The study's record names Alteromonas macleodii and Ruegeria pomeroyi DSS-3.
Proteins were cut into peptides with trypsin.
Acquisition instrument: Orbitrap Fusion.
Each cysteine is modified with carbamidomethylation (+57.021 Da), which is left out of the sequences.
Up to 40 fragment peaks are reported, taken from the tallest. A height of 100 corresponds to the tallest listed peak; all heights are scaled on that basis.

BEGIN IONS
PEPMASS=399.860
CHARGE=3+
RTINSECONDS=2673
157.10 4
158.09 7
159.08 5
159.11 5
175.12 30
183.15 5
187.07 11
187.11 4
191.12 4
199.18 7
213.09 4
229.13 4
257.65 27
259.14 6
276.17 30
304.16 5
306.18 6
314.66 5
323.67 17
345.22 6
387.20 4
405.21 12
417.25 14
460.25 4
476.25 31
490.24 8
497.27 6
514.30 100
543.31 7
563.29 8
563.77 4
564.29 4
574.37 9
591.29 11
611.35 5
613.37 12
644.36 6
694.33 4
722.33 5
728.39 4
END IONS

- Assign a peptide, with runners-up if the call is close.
  #1 AFRDTMAETR, 99%

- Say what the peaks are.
  175.12 → y1 +R
276.17 → y2 +T
405.21 → y3 +E
476.25 → y4 +A
563.77 → y9 2+
490.24 → b4
591.29 → b5 +T
722.33 → b6 +M
158.09 → y1-NH3
259.14 → y2-NH3
387.20 → y3-H2O
191.12 → a2
563.29 → a5
694.33 → a6
Another precursor seems to contribute: ADVPLER, 2+, precursor 400.22. Ions: b2 187.07, y2 304.16, y3 417.25, y4 514.30, y5 613.37, y6 728.39